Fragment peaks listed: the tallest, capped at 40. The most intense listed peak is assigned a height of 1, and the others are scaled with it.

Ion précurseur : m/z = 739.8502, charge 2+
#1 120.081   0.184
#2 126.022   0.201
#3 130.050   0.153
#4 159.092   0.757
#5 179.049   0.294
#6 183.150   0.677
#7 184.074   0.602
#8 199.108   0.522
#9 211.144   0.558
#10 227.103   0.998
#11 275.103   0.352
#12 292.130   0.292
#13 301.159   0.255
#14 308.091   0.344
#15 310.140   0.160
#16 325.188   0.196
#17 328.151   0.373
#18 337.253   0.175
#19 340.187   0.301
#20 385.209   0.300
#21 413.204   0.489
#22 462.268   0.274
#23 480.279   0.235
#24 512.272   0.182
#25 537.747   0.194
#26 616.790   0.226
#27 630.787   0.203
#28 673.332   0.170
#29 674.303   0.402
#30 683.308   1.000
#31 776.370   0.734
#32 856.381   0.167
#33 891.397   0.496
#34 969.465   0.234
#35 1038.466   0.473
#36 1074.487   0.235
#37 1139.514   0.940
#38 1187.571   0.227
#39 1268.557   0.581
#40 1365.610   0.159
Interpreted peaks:
- y2, 292.130
- y6, 776.370
- y7, 891.397
- y8, 1038.466
- y9, 1139.514
- y10, 1268.557
- y11, 1365.610
- y11^2, 683.308
- b2, 211.144
- b3, 340.187
- b10, 1187.571
- y11-H2O^2, 674.303
- a2, 183.150
- internal PE-CO, 199.108
- internal PE, 227.103
- internal PET-H2O, 310.140
- internal PET, 328.151
- F immonium, 120.081
- W immonium, 159.092
Candidate peptides:
* LPETFDAREQWS, probability 99%
Modified residues: none
Elemental formula: C66H95N17O22
Explained intensity: 64%
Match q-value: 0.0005
Protein: Cathepsin B (Ctsb, P10605)
Location: 80-91
Taxon: Mus musculus
Precursor neutral mass: 1477.686 Da
Residues whose order the peaks leave open: A7-Q10, W11-S12

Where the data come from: This one is from Mus musculus. Sample conditions: material: liver; strain: C57BL/KS; genotype: Lepr db/+; health: lean control; time: age 15 weeks. No enzymatic digestion preceded the measurement of these peptides. The technique used to fragment the peptides was HCD.